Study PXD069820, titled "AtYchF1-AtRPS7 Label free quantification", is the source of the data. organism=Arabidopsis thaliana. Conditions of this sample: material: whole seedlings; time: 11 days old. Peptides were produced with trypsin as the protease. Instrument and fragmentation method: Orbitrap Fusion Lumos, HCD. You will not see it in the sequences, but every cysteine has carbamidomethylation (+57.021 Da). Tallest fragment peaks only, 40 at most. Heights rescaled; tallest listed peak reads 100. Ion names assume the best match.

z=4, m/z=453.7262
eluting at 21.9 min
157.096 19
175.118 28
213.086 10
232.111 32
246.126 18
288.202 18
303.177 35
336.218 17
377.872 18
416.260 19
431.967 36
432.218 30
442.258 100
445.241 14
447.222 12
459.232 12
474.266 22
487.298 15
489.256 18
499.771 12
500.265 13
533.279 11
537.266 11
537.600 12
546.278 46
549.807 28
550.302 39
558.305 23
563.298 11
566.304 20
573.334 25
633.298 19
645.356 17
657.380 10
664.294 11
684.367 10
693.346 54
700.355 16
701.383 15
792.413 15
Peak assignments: 175.118: y1 +R | 303.177: y3 +GA | 489.256: y4 +W | 546.278: y5 +G | 693.346: y6 +F | 792.413: y7 +V | 566.304: y10^2 +PNK | 377.872: y10^3 | 431.967: y15^4 | 157.096: a2 | 432.218: y15^4 M+1
Best match: SPETEHPNKVFGWGAR - secure, 99%
Modifications: none
Formula: C81H118N24O24
Precursor error: +0.3 ppm
Bond coverage: 8 of 15
Protein: Probable cinnamyl alcohol dehydrogenase 9 (CAD9, P42734)
Protein positions: 4-19
Taxon: Arabidopsis thaliana
Observed mass: 1810.876 Da